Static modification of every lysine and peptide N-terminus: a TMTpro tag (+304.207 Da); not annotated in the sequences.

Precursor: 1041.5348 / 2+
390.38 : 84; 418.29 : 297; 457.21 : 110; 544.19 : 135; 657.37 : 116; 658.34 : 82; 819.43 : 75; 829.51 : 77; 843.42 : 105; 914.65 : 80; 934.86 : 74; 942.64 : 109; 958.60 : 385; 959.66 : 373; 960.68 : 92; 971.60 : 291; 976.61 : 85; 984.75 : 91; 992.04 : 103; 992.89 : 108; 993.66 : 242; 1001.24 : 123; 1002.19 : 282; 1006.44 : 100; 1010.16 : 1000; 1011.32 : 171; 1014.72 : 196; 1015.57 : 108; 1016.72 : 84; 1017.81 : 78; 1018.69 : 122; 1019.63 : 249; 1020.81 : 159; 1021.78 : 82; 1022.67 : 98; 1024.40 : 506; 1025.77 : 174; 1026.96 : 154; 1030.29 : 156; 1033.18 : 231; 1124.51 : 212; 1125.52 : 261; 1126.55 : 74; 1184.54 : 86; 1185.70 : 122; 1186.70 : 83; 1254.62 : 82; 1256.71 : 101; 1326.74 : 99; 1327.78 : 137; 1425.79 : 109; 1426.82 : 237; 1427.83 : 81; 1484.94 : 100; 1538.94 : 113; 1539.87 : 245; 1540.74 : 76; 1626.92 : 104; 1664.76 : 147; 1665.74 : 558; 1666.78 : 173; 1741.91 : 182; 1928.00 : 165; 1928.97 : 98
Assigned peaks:
457.21	y4
544.19	y5
657.37	y6
1124.51	y11
1664.76	y17
418.29	b1
829.51	b6
958.60	b7
1184.54	b9
1326.74	b11
1425.79	b12
1538.94	b13
390.38	a1
Shortlist: {"LPATAAEPEAAVISN(deam)GEH": 0.55}
Observed mass: 2081.055 Da

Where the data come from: Sample organism: Homo sapiens. Protein digestion was performed with trypsin. These are CID spectra acquired on Orbitrap Fusion Lumos. Fragment masses are of low resolution, good to about 0.5 m/z.